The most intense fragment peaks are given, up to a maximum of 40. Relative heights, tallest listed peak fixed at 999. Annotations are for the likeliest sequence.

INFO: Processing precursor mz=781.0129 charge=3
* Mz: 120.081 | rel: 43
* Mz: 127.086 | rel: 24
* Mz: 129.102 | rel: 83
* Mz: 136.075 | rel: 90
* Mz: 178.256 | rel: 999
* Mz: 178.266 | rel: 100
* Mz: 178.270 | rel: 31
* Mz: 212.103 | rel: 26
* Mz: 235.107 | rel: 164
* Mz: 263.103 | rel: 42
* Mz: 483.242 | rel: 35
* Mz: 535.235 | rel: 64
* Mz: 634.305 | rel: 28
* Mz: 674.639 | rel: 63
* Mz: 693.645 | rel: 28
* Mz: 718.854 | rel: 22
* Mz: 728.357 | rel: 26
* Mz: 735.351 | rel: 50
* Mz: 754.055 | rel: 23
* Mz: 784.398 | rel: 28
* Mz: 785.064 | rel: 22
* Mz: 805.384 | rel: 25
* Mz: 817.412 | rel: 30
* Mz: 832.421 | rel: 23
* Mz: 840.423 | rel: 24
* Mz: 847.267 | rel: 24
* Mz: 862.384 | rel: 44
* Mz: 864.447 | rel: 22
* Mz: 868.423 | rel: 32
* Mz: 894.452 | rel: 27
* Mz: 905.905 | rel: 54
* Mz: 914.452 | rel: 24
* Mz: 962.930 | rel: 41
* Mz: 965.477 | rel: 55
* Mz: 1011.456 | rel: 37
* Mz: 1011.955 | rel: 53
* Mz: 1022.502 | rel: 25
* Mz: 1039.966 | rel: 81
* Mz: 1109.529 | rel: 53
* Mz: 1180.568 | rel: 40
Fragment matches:
535.235 → y5
634.305 → y6
735.351 → y7
1022.502 → y10
1109.529 → y11
1180.568 → y12
862.384 → y17++
905.905 → y18++
962.930 → y19++
674.639 → y20+++
693.645 → y21+++
263.103 → b2
1011.456 → b20++
1039.966 → b21++
235.107 → a2
120.081 → immonium F
1011.955 → b20++ M+1
Interpretation: DFGPNSDGSFHASSSLTVKSGDE (prob. 99%)
Modifications: none
Elemental formula: C98H145N27O40
Matched intensity: 34%
Cleavages seen: 13 of 22
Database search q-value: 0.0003
Taxon: Homo sapiens
Precursor neutral mass: 2340.017 Da

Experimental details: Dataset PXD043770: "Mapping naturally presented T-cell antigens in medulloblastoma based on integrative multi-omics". The sample is from Homo sapiens. The sample: material: brain tumor tissue; clinical group: medulloblastoma; extract: HLA class II immunoprecipitation (Tü39 and L243). Prep note: protease digestion skipped. Recorded with HCD fragmentation (instrument: Orbitrap Fusion Lumos).